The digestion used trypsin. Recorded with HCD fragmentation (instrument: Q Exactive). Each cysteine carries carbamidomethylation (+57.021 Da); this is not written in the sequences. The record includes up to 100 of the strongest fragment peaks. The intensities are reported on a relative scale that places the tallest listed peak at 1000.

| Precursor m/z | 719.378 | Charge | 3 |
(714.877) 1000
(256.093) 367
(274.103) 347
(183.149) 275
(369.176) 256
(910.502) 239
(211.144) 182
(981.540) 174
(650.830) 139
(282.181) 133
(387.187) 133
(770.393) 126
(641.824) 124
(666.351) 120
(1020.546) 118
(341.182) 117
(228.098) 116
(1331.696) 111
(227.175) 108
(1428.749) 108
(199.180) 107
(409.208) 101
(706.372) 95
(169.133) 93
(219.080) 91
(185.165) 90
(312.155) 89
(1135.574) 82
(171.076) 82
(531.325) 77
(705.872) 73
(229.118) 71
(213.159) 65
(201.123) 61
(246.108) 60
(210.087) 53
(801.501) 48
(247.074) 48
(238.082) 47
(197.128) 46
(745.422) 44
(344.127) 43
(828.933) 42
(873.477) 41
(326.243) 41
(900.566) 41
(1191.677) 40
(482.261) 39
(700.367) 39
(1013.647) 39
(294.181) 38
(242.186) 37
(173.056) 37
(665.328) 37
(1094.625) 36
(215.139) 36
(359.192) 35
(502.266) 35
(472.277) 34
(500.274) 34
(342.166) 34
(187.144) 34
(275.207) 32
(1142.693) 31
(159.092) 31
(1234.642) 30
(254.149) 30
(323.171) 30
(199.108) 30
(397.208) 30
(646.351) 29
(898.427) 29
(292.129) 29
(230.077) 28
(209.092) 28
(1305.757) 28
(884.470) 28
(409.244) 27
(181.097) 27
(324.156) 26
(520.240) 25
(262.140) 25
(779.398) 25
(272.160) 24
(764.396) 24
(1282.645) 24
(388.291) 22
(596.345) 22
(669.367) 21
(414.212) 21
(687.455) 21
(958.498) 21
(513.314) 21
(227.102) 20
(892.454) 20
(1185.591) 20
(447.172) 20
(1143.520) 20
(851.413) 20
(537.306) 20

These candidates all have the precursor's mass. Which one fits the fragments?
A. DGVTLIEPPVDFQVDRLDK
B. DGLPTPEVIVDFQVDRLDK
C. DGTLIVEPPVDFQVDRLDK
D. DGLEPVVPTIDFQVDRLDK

Option C. Matched b and y ion counts: 14 for A, 9 for B, 18 for C and 8 for D.

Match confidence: confident
Explained peaks:
- int(PV-CO), 169.133
- b2, 173.056
- int(IV-CO), 185.165
- int(TL-CO), 187.144
- int(PV), 197.128
- int(EP-CO), 199.108
- int(LI-CO), 199.180
- int(VE-CO), 201.123
- int(EP-H2O), 209.092
- int(IV), 213.159
- int(TL), 215.139
- int(EP), 227.102
- int(LI), 227.175
- int(VE), 229.118
- a3, 246.108
- int(GTL-H2O), 254.149
- b3-H2O, 256.093
- y2, 262.140
- int(GTL), 272.160
- b3, 274.103
- int(PPV), 294.181
- int(PVD), 312.155
- int(EPP), 324.156
- int(LIV), 326.243
- a4, 359.192
- b4-H2O, 369.176
- b4, 387.187
- int(PPVD), 409.208
- a5, 472.277
- b5-H2O, 482.261
- b5, 500.274
- y8-NH3^2+, 502.266
- y4-H2O, 513.314
- y4, 531.325
- y5, 646.351
- y11^2+, 666.351
- y12-H2O^2+, 705.872
- y12-H2O^2+ iso1, 706.372
- y12^2+, 714.877
- y6, 745.422
- y13-H2O^2+, 770.393
- y13^2+, 779.398
- y14^2+, 828.933
- y7, 873.477
- y8, 1020.546
- y9, 1135.574
- y10, 1234.642
- y11, 1331.696
- y12, 1428.749
Probably co-isolated: IKSTEEYYELVNWLLKK (3+, m/z 719.40): b2 242.186, y2 275.207, y3 388.291, y5 687.455, y6 801.501, b7 851.413, y7 900.566, y8 1013.647, y9 1142.693, b9 1143.520, y10 1305.757